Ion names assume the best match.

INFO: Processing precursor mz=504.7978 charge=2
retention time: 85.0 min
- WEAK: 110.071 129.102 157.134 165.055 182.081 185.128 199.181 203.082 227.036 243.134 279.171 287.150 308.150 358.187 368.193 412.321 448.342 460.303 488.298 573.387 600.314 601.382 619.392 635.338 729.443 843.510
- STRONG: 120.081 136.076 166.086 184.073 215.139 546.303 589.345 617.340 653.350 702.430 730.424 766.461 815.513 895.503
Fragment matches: 166.09 y1, 279.17 y2, 619.39 y5, 766.46 y6, 895.50 y7, 243.13 b2, 546.30 b4, 617.34 b5, 730.42 b6, 843.51 b7, 600.31 b5-NH3, 215.14 a2, 589.35 a5, 702.43 a6, 815.51 a7, 157.13 internal AL-CO, 185.13 internal AL, 488.30 internal FRAL, 120.08 immonium F
Proposed peptide: LEFRALLF [0.99]
Molecular formula: C50H77N11O11 | Precursor error: +0.6 ppm | Precursor neutral mass: 1007.581 Da | Stretches of unproven order: none

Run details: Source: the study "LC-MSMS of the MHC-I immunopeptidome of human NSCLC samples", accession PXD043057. Derived from Homo sapiens. Experimental condition: material: lung tumor tissue; clinical group: non-small cell lung carcinoma; extract: MHC class I immunoprecipitation (W6/32), eluted peptides. These are peptides measured without any protease digest. Acquisition was done on orbitrap.